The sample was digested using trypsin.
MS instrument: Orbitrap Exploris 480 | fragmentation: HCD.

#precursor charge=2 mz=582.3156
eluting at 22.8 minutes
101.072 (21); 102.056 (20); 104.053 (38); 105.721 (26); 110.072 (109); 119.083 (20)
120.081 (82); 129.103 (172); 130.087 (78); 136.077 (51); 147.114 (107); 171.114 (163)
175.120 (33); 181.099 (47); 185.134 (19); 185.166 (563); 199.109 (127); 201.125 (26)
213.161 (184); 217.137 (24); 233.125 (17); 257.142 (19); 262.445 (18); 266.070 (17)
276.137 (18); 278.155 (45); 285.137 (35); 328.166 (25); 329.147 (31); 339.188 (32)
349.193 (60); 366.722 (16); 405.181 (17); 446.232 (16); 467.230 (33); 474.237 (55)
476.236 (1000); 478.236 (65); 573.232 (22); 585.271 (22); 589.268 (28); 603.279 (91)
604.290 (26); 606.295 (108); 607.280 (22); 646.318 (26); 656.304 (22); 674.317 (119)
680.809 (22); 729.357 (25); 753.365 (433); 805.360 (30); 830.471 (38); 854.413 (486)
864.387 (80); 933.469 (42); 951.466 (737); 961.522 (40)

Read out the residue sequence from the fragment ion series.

The precursor ion at m/z 582.3156 carries charge 2+, so its neutral mass is 1162.617 Da.

y series read C-terminus first; origin at water plus a proton (19.018):
y1 147.114: +128.096 = K
y2 278.155: +131.041 = M
y3 349.193: +71.038 = A
y4 478.236: +129.043 = E
y5 606.295: +128.059 = Q
y6 753.365: +147.070 = F
y7 854.413: +101.048 = T
y8 951.466: +97.053 = P
Delta mass, final y ion to intact peptide (MH+): 212.16 = a gap (could be L/I + V, in either order)

These singly charged ions give only part of the sequence: [212.16 Da]PTFQEAMK.

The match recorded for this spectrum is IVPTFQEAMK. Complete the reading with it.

- IV: calculated 212.152, observed 212.16
The whole peptide comes to 1162.606 Da, against 1162.617 measured.

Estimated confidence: 0.99
Annotated peaks: 147.114 (y1) | 278.155 (y2) | 349.193 (y3) | 478.236 (y4) | 606.295 (y5) | 753.365 (y6) | 854.413 (y7) | 951.466 (y8) | 476.236 (y8++) | 213.161 (b2) | 129.103 (y1-H2O) | 130.087 (y1-NH3) | 589.268 (y5-NH3) | 467.230 (y8-H2O++) | 185.166 (a2) | 171.114 (int(PT-CO)) | 181.099 (int(PT-H2O)) | 199.109 (int(PT)) | 276.137 (int(FQ)) | 329.147 (int(QEA)) | 405.181 (int(FQE)) | 474.237 (int(PTFQ)) | 603.279 (int(PTFQE)) | 674.317 (int(PTFQEA)) | 101.072 (immonium Q) | 102.056 (immonium E) | 104.053 (immonium M) | 120.081 (immonium F)